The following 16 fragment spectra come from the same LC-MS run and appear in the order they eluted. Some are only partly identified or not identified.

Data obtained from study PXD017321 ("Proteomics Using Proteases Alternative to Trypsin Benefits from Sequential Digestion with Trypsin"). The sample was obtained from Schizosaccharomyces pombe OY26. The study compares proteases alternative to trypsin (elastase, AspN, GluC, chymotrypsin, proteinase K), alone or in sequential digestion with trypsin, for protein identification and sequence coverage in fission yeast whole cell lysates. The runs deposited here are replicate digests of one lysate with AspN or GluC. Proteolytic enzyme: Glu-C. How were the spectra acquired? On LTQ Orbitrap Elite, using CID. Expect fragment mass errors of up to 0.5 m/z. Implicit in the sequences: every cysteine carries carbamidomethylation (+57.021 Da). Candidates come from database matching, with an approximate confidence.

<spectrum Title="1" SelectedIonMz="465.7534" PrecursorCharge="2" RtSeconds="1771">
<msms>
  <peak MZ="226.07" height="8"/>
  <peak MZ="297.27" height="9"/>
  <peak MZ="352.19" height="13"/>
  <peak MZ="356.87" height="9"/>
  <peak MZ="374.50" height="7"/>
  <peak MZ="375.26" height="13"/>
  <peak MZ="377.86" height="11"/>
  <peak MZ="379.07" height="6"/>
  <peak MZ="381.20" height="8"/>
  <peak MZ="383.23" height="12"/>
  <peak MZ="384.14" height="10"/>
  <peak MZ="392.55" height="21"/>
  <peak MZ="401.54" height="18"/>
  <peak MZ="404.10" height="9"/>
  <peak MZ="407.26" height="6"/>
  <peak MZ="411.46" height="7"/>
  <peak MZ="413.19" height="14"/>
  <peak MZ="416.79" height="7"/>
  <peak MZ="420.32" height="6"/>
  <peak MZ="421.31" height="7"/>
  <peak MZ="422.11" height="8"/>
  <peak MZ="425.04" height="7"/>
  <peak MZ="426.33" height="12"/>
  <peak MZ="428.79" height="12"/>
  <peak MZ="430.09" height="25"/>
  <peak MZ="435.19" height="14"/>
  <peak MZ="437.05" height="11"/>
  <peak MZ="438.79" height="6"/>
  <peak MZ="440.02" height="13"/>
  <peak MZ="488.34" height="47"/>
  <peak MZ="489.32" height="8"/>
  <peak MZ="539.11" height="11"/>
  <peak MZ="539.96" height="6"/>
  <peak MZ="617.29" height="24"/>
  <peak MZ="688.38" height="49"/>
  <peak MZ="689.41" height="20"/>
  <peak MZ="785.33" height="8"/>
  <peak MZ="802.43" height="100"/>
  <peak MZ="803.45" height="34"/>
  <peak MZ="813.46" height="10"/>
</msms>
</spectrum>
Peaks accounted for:
b2-NH3+ 226.07
b3-NH3+ 297.27
b6++ 356.87
y3+ 375.26
y4+ 488.34
y4+ iso1 489.32
y5+ 617.29
y6+ 688.38
y6+ iso1 689.41
y7-NH3+ 785.33
y7+ 802.43
y7+ iso1 803.45
Best hit: KNAELRAE (confidence 0.99)

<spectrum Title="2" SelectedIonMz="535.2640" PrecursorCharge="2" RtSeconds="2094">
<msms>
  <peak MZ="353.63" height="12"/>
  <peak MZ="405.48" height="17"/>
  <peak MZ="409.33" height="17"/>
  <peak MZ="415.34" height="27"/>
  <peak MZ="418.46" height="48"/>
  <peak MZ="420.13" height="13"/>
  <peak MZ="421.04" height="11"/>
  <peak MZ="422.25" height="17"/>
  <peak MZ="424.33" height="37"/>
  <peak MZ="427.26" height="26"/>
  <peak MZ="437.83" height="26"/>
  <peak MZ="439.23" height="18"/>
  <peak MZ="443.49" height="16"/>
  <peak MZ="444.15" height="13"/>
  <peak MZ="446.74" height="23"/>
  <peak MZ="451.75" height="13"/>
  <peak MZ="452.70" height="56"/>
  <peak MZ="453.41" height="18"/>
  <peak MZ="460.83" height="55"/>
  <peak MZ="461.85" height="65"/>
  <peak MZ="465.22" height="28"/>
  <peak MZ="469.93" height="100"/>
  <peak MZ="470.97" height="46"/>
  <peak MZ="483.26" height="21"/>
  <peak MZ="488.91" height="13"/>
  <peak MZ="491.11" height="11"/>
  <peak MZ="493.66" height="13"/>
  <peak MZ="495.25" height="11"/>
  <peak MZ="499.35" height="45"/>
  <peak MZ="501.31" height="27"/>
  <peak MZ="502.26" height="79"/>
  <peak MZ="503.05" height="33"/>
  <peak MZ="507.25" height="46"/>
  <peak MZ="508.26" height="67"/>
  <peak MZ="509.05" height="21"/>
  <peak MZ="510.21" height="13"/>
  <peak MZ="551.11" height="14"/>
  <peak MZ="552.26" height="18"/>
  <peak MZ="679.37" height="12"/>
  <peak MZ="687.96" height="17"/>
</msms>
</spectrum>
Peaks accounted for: -
Best hit: unassigned

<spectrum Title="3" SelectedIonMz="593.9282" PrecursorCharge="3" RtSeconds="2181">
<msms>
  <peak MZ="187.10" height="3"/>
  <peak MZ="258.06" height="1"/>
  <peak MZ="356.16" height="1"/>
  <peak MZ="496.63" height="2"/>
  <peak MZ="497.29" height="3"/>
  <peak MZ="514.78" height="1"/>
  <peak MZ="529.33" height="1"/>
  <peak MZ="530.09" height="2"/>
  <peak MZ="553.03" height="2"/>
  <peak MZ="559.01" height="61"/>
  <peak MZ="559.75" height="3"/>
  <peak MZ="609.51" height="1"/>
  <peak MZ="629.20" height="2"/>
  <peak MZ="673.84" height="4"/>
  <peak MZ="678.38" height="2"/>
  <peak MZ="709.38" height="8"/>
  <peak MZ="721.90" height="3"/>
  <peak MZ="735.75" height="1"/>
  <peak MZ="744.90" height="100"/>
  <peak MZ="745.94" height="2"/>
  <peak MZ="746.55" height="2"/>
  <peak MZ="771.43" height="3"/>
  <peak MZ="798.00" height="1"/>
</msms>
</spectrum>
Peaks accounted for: -
Best hit: no reliable match

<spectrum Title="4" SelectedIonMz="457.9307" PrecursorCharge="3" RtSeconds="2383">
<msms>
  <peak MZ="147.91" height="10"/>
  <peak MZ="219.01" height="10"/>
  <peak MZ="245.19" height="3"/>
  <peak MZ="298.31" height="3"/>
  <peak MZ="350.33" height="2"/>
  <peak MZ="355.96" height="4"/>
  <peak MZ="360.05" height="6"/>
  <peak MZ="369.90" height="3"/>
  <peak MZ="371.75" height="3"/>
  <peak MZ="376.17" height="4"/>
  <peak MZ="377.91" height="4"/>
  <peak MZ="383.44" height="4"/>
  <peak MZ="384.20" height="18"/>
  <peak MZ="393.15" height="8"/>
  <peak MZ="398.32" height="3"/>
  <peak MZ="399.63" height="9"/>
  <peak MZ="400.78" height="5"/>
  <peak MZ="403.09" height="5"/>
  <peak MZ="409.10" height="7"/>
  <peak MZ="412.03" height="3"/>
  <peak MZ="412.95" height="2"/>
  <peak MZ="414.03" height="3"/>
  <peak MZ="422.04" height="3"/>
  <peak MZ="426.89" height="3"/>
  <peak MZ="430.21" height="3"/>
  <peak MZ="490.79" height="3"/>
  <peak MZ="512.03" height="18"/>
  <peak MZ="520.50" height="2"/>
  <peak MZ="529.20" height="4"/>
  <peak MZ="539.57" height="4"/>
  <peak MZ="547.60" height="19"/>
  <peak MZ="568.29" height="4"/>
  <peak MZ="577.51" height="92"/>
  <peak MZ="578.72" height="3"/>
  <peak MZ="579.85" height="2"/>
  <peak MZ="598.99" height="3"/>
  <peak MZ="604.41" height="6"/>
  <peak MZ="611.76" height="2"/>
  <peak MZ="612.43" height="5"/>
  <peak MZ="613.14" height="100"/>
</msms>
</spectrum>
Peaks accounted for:
y1+ 147.91
y2+ 219.01
b3+ 398.32
b9++ 512.03
b10++ 577.51
b5+ or b11++ 613.14
Best hit: RLKQSKPALMAE (confidence 0.90)

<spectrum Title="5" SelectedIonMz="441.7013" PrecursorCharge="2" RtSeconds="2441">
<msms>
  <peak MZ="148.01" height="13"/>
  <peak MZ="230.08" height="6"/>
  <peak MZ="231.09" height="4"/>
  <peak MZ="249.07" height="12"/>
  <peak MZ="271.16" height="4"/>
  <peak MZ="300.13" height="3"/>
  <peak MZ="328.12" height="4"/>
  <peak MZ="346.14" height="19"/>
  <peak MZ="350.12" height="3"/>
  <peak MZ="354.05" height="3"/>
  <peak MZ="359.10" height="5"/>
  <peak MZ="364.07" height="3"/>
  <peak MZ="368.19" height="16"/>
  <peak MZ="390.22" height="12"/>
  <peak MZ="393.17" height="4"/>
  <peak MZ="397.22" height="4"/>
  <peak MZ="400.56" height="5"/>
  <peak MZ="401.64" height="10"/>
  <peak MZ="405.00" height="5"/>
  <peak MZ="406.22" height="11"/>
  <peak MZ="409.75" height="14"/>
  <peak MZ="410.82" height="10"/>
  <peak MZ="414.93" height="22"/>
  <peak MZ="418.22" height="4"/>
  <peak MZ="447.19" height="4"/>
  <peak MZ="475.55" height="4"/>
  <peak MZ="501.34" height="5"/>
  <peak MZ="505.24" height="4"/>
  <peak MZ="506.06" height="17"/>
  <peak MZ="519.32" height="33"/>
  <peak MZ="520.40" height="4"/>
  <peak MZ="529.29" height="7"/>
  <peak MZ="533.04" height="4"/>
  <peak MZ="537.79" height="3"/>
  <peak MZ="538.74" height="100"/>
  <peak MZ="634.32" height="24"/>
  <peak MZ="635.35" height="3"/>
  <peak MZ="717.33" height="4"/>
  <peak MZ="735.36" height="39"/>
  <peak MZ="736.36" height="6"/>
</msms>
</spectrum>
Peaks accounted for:
y1+ 148.01
y2+ 249.07
b2+ 271.16
y3-H2O+ 346.14
y3+ 364.07
b6++ 368.19
a3+ 390.22
b3+ 418.22
y4-H2O+ 447.19
b4-H2O+ 501.34
b4+ 519.32
b4+ iso1 520.40
b5+ 634.32
b5+ iso1 635.35
b6-H2O+ 717.33
b6+ 735.36
b6+ iso1 736.36
Best hit: RNFTDTE (confidence 0.90)

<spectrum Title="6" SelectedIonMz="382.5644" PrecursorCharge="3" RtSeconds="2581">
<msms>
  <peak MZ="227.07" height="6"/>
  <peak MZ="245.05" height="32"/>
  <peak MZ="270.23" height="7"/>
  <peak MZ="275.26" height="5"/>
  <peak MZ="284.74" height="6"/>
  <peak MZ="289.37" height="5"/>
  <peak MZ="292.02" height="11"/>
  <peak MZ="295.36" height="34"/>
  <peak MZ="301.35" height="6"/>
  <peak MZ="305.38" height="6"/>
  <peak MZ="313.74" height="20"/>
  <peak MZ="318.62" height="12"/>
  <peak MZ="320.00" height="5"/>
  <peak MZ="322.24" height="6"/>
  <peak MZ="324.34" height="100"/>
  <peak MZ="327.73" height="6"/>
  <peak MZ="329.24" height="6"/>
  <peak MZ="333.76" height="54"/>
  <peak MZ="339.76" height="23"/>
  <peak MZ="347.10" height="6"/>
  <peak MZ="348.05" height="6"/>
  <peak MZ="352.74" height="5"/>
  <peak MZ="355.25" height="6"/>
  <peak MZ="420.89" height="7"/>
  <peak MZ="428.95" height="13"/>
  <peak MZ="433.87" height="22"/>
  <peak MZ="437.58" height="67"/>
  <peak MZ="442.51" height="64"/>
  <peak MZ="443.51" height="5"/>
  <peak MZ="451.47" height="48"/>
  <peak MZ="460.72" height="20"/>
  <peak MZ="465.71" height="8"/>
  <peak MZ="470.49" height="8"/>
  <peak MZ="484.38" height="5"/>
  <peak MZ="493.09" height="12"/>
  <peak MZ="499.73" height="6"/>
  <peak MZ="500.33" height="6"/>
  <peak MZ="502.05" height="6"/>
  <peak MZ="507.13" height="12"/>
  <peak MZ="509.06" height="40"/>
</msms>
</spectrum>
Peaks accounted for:
y2+ 245.05
b2+ 270.23
b5++ 313.74
b8+++ 333.76
b7++ 451.47
Best hit: RILSRKFPE (confidence 0.90)

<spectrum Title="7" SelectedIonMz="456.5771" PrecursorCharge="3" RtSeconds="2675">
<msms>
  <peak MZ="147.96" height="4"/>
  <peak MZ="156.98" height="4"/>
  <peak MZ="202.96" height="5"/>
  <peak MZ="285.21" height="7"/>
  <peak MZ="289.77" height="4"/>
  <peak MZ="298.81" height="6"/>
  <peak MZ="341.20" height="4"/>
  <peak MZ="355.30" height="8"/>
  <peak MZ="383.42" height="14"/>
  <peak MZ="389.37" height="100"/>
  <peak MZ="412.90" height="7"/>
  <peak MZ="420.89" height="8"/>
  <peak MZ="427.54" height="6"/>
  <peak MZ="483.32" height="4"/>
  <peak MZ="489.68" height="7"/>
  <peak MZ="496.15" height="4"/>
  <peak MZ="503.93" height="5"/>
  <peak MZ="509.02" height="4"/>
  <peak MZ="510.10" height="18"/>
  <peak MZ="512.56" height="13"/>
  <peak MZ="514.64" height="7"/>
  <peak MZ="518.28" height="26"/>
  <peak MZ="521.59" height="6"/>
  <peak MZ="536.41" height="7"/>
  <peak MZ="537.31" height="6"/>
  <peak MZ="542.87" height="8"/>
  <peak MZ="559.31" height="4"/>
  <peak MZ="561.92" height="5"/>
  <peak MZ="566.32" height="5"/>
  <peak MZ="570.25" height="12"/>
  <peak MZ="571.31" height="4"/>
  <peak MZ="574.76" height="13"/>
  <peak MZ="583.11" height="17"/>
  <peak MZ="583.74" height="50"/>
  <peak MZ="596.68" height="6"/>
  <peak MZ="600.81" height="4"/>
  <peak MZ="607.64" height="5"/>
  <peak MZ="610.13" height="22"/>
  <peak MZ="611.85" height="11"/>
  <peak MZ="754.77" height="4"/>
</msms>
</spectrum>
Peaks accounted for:
y1+ 147.96
b2+ 202.96
y2+ 285.21
y10-H2O+++ 383.42
y10+++ 389.37
y5+ 570.25
y5+ iso1 571.31
y10-H2O++ or y10-NH3++ 574.76
y10++ 583.74
Best hit: SDPKEKILTAHE (confidence 0.55); or something else (confidence 0.45)

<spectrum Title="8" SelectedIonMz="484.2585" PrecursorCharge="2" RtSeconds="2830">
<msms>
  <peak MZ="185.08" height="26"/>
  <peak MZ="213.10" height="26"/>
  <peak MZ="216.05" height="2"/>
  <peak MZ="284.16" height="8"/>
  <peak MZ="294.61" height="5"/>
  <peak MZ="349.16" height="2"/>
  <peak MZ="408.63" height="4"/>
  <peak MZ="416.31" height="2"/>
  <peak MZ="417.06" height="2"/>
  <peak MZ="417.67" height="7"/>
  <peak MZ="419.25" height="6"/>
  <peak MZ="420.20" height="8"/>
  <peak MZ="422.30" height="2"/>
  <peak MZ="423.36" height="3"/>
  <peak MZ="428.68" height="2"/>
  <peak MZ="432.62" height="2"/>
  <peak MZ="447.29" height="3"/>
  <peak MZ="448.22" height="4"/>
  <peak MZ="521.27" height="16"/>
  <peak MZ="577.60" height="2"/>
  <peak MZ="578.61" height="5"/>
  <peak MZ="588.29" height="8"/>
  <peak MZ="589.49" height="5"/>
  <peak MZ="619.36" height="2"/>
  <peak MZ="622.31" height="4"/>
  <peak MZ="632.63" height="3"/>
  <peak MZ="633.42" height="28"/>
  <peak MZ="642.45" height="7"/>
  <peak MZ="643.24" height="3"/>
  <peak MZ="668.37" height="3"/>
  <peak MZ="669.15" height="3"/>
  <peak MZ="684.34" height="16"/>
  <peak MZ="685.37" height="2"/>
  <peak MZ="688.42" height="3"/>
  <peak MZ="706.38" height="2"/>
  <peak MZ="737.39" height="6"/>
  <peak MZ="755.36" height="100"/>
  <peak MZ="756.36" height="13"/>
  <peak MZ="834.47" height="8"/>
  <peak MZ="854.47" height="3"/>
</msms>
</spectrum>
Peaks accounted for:
a2+ 185.08
b2+ 213.10
b3+ 284.16
y3+ 349.16
y4+ 420.20
b4+ 447.29
y5+ 521.27
b6+ 619.36
y6+ 684.34
y6+ iso1 685.37
b7-H2O+ 688.42
b7+ 706.38
y7-H2O+ 737.39
y7+ 755.36
y7+ iso1 756.36
b8+ 834.47
y8+ 854.47
Best hit: LVAYTASKD (confidence 0.90)

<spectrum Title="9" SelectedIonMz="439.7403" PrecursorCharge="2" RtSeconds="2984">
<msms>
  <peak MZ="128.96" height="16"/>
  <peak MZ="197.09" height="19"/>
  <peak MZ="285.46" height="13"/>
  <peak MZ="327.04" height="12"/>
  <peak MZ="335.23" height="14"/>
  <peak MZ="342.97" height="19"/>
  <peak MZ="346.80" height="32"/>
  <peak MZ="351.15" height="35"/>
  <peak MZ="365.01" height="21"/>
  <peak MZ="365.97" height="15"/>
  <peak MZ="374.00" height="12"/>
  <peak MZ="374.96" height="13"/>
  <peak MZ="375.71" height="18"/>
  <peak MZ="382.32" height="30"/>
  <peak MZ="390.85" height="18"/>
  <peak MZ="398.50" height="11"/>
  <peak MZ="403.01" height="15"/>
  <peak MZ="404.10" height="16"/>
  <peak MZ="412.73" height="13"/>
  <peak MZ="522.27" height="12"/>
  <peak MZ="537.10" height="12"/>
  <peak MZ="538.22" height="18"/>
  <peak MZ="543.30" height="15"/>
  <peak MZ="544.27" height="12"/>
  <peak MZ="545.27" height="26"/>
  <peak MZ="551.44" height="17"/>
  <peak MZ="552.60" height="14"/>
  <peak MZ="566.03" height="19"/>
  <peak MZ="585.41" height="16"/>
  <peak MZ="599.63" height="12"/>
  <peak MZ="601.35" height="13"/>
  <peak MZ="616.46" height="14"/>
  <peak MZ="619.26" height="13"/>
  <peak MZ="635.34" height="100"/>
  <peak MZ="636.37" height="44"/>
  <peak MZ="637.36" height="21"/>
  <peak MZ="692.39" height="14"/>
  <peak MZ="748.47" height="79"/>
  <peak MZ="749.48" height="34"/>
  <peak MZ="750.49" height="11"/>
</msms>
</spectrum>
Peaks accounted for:
y6++ 375.71
b3+ 398.50
b4+ 545.27
y5-H2O+ 619.26
Best hit: KLRFEGE (confidence 0.60); or QLAVRYE (confidence 0.25); or QLDRFLS (confidence 0.10)

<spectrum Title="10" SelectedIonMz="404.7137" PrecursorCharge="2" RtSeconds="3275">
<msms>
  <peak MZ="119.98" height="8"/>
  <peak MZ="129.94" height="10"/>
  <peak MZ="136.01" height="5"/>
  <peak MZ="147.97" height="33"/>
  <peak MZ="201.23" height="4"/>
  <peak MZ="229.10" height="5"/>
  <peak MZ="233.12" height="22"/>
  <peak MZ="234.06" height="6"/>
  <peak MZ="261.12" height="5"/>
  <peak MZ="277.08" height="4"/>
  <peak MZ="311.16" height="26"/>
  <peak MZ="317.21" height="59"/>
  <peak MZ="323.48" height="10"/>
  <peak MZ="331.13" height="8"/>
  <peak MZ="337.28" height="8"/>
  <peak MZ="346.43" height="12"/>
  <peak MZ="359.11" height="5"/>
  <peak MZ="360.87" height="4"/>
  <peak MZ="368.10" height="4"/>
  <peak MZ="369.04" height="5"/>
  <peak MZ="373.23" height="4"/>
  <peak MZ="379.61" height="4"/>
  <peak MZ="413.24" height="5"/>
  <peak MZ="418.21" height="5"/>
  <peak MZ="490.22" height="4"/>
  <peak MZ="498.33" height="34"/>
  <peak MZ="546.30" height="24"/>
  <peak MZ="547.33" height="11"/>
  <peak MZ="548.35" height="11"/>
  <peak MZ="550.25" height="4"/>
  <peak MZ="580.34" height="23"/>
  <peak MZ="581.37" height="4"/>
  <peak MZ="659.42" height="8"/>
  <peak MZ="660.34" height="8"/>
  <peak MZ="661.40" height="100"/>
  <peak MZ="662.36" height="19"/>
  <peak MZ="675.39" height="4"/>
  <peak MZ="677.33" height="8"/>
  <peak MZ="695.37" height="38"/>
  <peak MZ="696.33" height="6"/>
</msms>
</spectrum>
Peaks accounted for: -
Best hit: none found

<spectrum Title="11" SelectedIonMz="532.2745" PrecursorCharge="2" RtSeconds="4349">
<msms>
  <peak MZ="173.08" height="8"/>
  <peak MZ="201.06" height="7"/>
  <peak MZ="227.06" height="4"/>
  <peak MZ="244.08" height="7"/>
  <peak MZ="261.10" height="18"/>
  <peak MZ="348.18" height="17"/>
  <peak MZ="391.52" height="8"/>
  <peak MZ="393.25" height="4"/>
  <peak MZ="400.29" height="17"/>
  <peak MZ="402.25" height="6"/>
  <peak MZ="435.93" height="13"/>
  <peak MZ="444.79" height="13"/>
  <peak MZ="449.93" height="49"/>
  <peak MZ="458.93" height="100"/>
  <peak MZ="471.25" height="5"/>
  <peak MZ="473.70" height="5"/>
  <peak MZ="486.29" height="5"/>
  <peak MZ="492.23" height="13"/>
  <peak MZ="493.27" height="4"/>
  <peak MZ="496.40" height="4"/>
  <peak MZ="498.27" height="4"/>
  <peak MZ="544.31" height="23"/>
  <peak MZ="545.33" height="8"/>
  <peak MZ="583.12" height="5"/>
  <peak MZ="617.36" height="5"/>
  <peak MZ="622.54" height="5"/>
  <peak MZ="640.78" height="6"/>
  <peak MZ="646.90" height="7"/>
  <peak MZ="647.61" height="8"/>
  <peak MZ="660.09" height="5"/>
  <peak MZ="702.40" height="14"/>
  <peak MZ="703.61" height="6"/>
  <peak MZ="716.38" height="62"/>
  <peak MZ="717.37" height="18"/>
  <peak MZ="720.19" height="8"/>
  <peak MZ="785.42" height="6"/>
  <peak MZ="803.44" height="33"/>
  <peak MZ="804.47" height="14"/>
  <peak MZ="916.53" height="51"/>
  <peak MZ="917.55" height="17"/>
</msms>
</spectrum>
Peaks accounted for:
b2-NH3+ 227.06
y2+ 261.10
y3+ 348.18
b8-H2O++ 449.93
b8++ 458.93
a4+ 492.23
y5+ 544.31
y5+ iso1 545.33
b5+ 617.36
b6+ 716.38
b6+ iso1 717.37
b7-H2O+ 785.42
b7+ 803.44
b7+ iso1 804.47
b8+ 916.53
b8+ iso1 917.55
Best hit: SRFEPVSLE (confidence 0.98)

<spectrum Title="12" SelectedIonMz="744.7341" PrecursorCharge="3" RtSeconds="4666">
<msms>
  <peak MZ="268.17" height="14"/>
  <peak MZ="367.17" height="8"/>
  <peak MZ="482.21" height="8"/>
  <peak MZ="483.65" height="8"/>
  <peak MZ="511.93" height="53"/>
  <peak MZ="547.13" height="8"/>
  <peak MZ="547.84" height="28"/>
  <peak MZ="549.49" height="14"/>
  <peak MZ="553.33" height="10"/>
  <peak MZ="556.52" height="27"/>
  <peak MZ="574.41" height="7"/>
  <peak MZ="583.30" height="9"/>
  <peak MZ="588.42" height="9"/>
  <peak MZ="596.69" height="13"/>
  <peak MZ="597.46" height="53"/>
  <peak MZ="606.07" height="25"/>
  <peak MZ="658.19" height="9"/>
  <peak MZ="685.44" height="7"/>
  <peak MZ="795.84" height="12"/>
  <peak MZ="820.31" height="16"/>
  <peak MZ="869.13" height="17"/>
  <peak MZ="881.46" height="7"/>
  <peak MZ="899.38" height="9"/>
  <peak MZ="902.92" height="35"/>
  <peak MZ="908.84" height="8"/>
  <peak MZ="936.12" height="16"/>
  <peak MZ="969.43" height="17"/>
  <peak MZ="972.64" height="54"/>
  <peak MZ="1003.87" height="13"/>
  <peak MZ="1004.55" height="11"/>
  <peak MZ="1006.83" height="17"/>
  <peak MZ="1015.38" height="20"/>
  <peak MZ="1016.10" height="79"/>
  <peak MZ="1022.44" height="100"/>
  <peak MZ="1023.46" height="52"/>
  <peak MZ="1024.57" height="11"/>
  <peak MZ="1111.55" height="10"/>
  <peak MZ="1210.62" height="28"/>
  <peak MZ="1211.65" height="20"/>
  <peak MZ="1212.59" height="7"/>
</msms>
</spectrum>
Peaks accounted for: -
Best hit: not identified

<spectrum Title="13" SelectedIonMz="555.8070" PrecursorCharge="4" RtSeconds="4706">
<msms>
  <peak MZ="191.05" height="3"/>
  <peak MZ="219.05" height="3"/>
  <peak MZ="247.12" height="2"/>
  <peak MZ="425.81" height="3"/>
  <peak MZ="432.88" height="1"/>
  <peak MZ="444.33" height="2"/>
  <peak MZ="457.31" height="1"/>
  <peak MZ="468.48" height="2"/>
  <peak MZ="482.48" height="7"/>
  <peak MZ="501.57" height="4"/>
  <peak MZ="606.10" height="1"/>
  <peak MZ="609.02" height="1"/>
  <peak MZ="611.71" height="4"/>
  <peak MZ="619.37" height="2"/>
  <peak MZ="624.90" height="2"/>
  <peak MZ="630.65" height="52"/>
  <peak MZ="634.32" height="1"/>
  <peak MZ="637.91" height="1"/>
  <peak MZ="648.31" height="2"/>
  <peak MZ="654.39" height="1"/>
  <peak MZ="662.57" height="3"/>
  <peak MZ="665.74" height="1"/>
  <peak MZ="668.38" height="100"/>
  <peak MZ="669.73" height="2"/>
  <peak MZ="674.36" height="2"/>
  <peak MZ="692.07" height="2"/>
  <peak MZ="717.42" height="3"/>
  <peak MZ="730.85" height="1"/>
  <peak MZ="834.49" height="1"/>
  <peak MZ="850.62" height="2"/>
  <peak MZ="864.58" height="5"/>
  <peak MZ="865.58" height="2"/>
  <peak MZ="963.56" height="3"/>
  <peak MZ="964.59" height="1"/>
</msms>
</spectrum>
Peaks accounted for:
a2+ 191.05
b2+ 219.05
y12+++ 425.81
y13+++ 468.48
y18+++ 630.65
y19+++ 668.38
Best hit: AFIGMLQGKNSGKTIVKIADE (confidence 0.95)

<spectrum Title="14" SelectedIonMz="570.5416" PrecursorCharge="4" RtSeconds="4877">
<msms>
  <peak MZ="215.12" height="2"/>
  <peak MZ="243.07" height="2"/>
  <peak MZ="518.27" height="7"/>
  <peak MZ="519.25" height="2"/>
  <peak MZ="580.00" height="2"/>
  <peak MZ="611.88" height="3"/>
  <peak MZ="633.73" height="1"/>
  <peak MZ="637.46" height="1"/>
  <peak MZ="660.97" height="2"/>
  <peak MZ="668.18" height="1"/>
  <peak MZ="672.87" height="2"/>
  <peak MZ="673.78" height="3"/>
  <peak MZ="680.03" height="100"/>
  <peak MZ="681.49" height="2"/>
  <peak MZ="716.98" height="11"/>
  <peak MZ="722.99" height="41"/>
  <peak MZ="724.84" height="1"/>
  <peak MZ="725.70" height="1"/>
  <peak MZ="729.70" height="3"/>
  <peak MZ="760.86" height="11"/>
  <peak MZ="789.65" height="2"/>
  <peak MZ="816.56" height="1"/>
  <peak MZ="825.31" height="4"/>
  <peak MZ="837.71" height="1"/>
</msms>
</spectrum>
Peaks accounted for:
a2+ 215.12
b2+ 243.07
y4+ 518.27
y4+ iso1 519.25
y10++ 580.00
y16+++ 611.88
y17+++ 660.97
y12++ 672.87
y18+++ 680.03
y19-H2O+++ 716.98
y19+++ 722.99
y13++ 729.70
Best hit: IEGFCSKLADRLNAADIRTE (confidence 0.98)

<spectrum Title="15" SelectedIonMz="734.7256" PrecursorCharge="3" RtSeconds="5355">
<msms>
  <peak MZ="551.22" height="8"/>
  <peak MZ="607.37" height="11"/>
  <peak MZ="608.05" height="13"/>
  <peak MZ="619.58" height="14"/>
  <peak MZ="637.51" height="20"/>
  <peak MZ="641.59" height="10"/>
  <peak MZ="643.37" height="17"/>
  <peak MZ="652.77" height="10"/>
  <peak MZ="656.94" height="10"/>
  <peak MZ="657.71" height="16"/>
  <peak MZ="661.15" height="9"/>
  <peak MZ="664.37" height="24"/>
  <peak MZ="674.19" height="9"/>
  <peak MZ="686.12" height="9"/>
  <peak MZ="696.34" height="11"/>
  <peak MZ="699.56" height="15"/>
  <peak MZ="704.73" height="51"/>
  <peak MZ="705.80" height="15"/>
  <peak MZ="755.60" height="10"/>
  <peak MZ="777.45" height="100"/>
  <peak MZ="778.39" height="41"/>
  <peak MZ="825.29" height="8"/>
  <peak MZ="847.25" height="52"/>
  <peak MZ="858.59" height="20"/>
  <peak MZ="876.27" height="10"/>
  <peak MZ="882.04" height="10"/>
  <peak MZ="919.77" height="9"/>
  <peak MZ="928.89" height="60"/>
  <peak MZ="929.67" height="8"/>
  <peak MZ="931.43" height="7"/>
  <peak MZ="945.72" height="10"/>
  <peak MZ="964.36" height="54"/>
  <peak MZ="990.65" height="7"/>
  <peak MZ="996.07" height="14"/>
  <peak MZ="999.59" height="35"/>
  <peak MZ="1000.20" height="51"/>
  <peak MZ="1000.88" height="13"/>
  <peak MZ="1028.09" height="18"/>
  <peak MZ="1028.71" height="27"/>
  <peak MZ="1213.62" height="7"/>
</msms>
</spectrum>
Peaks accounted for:
b11++ 607.37
b17+++ 619.58
a6+ or b18+++ 643.37
y8+ 777.45
y8+ iso1 778.39
b8-NH3+ 825.29
b16++ 847.25
y9+ 876.27
b17++ 928.89
b18++ 964.36
b19-H2O++ 990.65
b19++ 999.59
b20++ 1028.09
b11+ 1213.62
Best hit: VLTIDENGKDKIVPGLYAAGE (confidence 0.90)

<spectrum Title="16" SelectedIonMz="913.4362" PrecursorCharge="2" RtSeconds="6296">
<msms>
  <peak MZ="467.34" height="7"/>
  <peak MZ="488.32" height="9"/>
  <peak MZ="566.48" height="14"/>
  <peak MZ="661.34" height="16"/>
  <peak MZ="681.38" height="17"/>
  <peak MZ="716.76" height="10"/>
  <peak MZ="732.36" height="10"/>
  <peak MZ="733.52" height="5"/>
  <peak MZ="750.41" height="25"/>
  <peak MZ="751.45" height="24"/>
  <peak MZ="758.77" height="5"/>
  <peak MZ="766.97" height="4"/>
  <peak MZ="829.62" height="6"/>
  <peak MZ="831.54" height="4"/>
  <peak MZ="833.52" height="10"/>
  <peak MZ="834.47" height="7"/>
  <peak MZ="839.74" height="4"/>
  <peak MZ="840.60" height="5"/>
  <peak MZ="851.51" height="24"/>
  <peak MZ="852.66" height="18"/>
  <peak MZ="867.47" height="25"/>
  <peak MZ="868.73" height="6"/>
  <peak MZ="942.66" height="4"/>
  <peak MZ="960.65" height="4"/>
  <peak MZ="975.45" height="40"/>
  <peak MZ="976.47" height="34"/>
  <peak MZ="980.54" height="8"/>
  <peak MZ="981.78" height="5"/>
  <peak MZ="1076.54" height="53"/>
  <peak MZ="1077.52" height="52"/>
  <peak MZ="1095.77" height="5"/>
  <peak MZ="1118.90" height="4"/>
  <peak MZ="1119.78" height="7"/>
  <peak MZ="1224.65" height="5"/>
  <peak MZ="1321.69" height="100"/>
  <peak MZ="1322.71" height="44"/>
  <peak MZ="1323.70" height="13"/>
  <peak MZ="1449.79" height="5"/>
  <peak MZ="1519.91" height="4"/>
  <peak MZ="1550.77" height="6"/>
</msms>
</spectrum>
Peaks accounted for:
y5+ 566.48
b7-H2O+ 732.36
b7-H2O+ iso1 733.52
b7+ 750.41
b8-H2O+ 833.52
b8+ 851.51
y9+ 975.45
y10+ 1076.54
y12+ 1322.71
y12+ iso1 1323.70
Best hit: GYSPVFVTPPTNSPYAE (confidence 0.90)